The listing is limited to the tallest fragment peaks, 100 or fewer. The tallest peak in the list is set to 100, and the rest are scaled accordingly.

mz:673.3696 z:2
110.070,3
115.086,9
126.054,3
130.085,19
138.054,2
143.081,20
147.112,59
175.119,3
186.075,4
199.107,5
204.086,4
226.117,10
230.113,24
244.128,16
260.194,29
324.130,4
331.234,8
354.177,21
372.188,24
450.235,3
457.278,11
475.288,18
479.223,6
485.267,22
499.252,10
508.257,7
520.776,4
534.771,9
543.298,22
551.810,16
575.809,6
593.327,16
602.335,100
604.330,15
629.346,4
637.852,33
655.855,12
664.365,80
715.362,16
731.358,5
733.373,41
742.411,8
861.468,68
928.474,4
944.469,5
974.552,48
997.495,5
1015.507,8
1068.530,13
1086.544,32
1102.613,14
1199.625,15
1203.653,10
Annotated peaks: y1 147.112 | y2 260.194 | y3 331.234 | y5 475.288 | y6 604.330 | y7 733.373 | y8 861.468 | y9 974.552 | y10 1102.613 | y10(2+) 551.810 | y11 1203.653 | y11(2+) 602.335 | y12(2+) 637.852 | b2 143.081 | b3 244.128 | b4 372.188 | b5 485.267 | b7 742.411 | b9 928.474 | b10 1015.507 | b10(2+) 508.257 | b11 1086.544 | b12 1199.625 | y1-17 130.085 | y5-18 457.278 | y7-18 715.362 | y10-17(2+) 543.298 | y11-18(2+) 593.327 | y12-17(2+) 629.346 | b3-18 226.117 | b4-18 354.177 | b10-18 997.495 | b10-18(2+) 499.252 | b11-18 1068.530 | b11-18(2+) 534.771 | a2 115.086 | precursor-18(2+) 664.365 | int TQ 230.113
Proposed peptides:
- AATQLKEEGSAIK (99%)
Molecular formula: C57H100N16O21
Calculated monoisotopic mass: 1344.7249 Da
Explained intensity: 93%
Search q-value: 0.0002
Source protein: protein disulfide-isomerase (HPBE_LOCUS6202, A0A183FHF8)
Precursor neutral mass: 1344.725 Da
Order taken from the database: none

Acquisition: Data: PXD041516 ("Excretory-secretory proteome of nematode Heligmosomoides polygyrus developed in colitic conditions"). The biological source of the sample is Heligmosomoides polygyrus bakeri. Recorded for this sample: material: excretory-secretory products; time: L4 stage (6 days post infection). Proteins were digested with trypsin. Measurements were performed with LTQ Orbitrap Elite as the instrument.